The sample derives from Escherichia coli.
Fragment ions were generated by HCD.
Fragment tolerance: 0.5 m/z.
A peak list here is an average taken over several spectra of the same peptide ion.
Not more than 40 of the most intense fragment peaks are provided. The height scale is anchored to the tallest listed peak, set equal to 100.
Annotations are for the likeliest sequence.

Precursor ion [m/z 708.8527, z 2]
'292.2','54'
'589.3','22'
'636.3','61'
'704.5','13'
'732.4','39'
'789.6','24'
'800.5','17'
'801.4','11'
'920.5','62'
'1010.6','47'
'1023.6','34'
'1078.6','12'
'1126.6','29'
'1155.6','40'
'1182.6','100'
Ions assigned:
800.5 → y7
1010.6 → y9
1182.6 → y11
292.2 → b3
1023.6 → b10
589.3 → a6
1126.6 → a11
801.4 → y7 13C
Proposed peptide: SFGDIPLVHGMPF
Certainty: high, 90%
Modified residues: none | Calculated monoisotopic mass: 1415.6908 Da | Organism: Escherichia coli